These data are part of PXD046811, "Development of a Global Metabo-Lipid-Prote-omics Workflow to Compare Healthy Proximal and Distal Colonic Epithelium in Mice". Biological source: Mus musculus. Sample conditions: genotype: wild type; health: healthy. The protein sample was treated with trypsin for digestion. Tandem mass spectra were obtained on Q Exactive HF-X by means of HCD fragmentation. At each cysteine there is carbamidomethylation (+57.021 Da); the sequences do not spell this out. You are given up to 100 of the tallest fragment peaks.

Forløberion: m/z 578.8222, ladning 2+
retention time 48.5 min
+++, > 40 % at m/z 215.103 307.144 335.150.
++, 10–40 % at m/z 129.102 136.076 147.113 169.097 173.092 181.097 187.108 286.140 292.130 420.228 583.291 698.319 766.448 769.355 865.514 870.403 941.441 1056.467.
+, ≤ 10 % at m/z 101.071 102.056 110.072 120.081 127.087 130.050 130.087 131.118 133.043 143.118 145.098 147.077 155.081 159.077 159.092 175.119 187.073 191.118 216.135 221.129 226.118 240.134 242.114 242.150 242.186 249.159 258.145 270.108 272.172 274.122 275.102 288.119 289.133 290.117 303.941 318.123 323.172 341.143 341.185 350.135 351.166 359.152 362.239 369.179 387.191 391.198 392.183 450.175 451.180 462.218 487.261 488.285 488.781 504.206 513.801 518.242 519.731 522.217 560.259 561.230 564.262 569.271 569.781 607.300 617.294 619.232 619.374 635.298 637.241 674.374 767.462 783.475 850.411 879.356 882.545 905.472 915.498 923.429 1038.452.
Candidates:
1) YQVFSAVSKK	secure
Modifications: none
Formula: C54H85N13O15
Precursor error: +0.9 ppm
Share of listed intensity explained: 20%
Backbone bonds with an ion: 5 of 9
Protein's organism: Mus musculus
Order taken from the database: Y1-Q2, S5-V7, S8-K9
Fragment matches:
147.113: y1
362.239: y3
619.374: y6
766.448: y7
865.514: y8
292.130: b2
391.198: b3
129.102: y1-H2O
130.087: y1-NH3
488.285: y9-H2O++
488.781: y9-NH3++
274.122: b2-H2O
275.102: b2-NH3
101.071: imm(Q)
120.081: imm(F)
136.076: imm(Y)
Another precursor seems to contribute: VDATADYICK [z=2] - b2 215.103, b3 286.140, y2 307.144, b4 387.191, y3 420.228, y4 583.291, y5 698.319, y6 769.355, y7 870.403, y8 941.441, y9 1056.467